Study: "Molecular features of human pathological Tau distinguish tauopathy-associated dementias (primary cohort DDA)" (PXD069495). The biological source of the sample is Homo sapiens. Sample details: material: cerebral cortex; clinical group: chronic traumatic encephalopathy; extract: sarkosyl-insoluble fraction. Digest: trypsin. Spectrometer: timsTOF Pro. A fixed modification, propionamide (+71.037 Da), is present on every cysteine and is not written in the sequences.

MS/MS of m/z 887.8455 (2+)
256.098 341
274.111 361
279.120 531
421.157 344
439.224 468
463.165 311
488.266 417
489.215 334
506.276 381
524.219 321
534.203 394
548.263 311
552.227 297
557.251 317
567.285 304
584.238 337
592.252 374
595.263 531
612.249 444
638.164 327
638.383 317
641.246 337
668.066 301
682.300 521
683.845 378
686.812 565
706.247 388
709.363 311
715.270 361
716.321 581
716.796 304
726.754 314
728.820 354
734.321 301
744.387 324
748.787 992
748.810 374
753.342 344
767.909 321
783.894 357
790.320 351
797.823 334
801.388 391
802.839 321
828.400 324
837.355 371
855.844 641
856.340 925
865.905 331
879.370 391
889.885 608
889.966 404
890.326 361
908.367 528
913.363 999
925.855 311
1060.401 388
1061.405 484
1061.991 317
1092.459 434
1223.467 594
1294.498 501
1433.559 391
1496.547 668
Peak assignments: {"439.224": "y3+", "567.285": "y4+", "682.300": "y5+", "856.340": "y6+", "913.363": "y7+", "1060.401": "y8+", "1223.467": "y9+", "612.249": "y9++", "1294.498": "y10+", "1496.547": "y12+", "748.787": "y12++", "279.120": "b2+", "715.270": "b6+", "463.165": "b4-H2O+", "534.203": "b5-H2O+", "1061.405": "y8+ iso1"}
Peptide candidates:
  FMSDAYM[Oxidation]GCDQEYK: 99%
Modifications: oxidation on M7; Molecular formula: C75H107N17O27S3; Precursor error: +4.5 ppm; Bonds covered: 9 of 13; From protein: U5 small nuclear ribonucleoprotein 200 kDa helicase (SNRNP200, O75643); Protein positions: 2108-2121; Measured neutral mass: 1773.676 Da; Cleavage: one end was not made by the enzyme